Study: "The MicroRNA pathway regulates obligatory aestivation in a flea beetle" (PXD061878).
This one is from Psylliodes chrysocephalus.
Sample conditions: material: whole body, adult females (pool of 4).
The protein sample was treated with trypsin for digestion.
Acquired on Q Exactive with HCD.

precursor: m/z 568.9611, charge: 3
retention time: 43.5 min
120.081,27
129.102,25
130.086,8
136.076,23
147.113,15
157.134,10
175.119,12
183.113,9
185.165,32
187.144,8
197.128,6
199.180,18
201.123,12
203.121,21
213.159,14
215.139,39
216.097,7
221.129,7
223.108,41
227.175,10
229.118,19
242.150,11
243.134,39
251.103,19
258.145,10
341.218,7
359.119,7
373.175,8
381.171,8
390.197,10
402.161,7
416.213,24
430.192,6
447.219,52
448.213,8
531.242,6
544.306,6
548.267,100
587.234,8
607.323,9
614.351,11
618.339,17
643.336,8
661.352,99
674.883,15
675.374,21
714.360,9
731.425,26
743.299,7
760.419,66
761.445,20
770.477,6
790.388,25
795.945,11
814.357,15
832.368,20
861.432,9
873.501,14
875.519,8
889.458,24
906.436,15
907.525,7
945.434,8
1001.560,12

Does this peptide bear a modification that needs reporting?
None to report.

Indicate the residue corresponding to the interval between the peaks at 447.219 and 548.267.
The gap equals 101.048 and corresponds to threonine (T), which has a residue mass of 101.048.

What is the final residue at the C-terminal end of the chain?
Lysine, symbol K.

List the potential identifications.
1) LDSDSSVGAIVITGNEK (near certain)

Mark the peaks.
129.102  y1-H2O+
130.086  y1-NH3+
147.113  y1+
185.165  int. IV-CO
187.144  int. IT-CO
197.128  int. IT-H2O
201.123  a2+
213.159  int. IV
215.139  int. IT
229.118  b2+
242.150  int. GAI
258.145  y2-H2O+
341.218  int. VGAI
373.175  y3-NH3+
390.197  y3+
402.161  int. TGNE
430.192  y4-NH3+
447.219  y4+
531.242  y5-NH3+
548.267  y5+
587.234  b6-H2O+
643.336  y6-H2O+
661.352  y6+
760.419  y7+
814.357  b9-H2O+
832.368  b9+
873.501  y8+
1001.560  y10+

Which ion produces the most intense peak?
The peak at m/z 548.267 comes from y5+, that is, the last 5 residues (TGNEK), charge 1+.

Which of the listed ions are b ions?
b2 and b9.